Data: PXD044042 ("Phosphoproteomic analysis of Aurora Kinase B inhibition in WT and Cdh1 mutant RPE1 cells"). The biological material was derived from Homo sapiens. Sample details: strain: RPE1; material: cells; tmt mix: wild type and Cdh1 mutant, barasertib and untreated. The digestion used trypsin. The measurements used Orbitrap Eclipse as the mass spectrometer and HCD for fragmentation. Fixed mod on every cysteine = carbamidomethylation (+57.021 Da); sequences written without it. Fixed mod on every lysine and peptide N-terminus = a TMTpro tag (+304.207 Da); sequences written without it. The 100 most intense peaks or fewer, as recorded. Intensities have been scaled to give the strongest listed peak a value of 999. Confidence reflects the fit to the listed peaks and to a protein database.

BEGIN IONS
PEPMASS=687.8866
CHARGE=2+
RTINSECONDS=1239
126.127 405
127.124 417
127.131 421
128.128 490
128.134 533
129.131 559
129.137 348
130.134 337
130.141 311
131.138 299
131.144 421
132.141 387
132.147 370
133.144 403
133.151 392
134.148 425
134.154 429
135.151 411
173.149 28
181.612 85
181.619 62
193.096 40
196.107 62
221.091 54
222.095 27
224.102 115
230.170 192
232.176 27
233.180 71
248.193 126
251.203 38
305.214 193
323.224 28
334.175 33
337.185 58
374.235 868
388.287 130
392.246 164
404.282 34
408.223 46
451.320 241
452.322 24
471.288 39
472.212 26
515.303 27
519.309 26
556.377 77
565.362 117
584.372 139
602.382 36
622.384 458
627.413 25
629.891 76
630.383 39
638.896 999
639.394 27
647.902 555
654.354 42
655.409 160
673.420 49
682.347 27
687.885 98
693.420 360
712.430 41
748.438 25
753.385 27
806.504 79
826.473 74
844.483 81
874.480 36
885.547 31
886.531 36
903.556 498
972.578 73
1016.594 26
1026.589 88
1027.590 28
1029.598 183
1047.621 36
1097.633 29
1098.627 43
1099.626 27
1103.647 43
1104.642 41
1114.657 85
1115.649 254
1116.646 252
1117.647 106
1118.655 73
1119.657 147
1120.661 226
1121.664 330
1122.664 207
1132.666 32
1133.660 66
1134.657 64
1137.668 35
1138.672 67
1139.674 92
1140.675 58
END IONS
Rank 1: S[+79.9663]PLAGNK (prob. 99%)
PTMs: phosphorylation on S1; Chemical formula: C45[13C]14H102N11[15N]4O19P; Calculated mass: 1373.7565 Da; Bonds covered: 6 of 6; From protein: Lysine-specific demethylase PHF2 (PHF2, O75151); Protein's organism: Homo sapiens; Precursor neutral mass: 1373.759 Da
Annotated peaks:
| m/z | ion |
|---|---|
| 126.127 | reporter ion |
| 127.124 | reporter ion |
| 127.131 | reporter ion |
| 128.128 | reporter ion |
| 128.134 | reporter ion |
| 129.131 | reporter ion |
| 129.137 | reporter ion |
| 130.134 | reporter ion |
| 130.141 | reporter ion |
| 131.138 | reporter ion |
| 131.144 | reporter ion |
| 132.141 | reporter ion |
| 132.147 | reporter ion |
| 133.144 | reporter ion |
| 133.151 | reporter ion |
| 134.148 | reporter ion |
| 134.154 | reporter ion |
| 135.151 | reporter ion |
| 305.214 | cleaved tag |
| 451.320 | y1 |
| 452.322 | y1 M+1 |
| 471.288 | b2-98 |
| 472.212 | b1 |
| 565.362 | y2 |
| 584.372 | b3-98 |
| 622.384 | y3 |
| 638.896 | precursor-98(2+) |
| 639.394 | precursor-98(2+) M+1 |
| 654.354 | a3 |
| 655.409 | b4-98 |
| 682.347 | b3 |
| 687.885 | precursor(2+) |
| 693.420 | y4 |
| 712.430 | b5-98 |
| 753.385 | b4 |
| 806.504 | y5 |
| 826.473 | b6-98 |
| 886.531 | y6-17 |
| 903.556 | y6 |